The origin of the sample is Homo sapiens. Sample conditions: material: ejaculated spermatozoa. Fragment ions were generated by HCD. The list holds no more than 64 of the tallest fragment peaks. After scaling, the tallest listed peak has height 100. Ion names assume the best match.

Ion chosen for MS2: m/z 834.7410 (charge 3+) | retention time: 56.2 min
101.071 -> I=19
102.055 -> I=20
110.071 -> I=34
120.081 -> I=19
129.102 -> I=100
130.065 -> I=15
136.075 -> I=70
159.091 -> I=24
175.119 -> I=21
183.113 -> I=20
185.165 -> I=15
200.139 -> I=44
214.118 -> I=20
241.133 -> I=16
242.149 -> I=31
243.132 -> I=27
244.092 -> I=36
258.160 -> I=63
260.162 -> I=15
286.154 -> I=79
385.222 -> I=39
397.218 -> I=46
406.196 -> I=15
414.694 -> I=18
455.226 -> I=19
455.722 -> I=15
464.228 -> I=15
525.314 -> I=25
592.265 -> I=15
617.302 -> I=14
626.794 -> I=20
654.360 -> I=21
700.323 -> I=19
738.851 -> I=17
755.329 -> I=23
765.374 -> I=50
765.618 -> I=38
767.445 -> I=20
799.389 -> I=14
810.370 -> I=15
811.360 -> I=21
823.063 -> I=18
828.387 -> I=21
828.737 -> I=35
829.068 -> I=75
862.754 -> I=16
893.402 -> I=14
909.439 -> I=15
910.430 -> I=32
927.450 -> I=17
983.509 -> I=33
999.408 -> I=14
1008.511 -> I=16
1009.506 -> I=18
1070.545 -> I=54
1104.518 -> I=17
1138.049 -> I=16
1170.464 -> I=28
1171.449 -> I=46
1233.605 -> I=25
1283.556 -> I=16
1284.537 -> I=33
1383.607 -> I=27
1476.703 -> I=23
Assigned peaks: 260.162 (y2) | 397.218 (y3) | 525.314 (y4) | 654.360 (y5) | 767.445 (y6) | 983.509 (y8) | 1070.545 (y9) | 1233.605 (y10) | 617.302 (y10++) | 1476.703 (y12) | 738.851 (y12++) | 1138.049 (y19++) | 828.387 (b7) | 414.694 (b7++) | 927.450 (b8) | 464.228 (b8++) | 242.149 (y2-H2O) | 243.132 (y2-NH3) | 810.370 (b7-H2O) | 811.360 (b7-NH3) | 909.439 (b8-H2O) | 910.430 (b8-NH3) | 455.226 (b8-H2O++) | 455.722 (b8-NH3++) | 1008.511 (b9-H2O) | 1009.506 (b9-NH3) | 626.794 (b11-NH3++) | 101.071 (a1) | 200.139 (a2) | 828.737 (parent-H2O+++) | 829.068 (parent-NH3+++) | 214.118 (internal NV) | 244.092 (internal NE) | 102.055 (Imm-E) | 110.071 (Imm-H) | 136.075 (Imm-Y)
Candidate peptides:
#1 QVKDNENVVNEYSSELEKHQL (firm, 99%)
Modified residues: none
Chemical formula: C106H168N30O40
Calculated mass: 2501.2034 Da
Explained intensity: 54%
Protein: Fibrinogen beta chain (FGB, P02675)
Precursor neutral mass: 2501.201 Da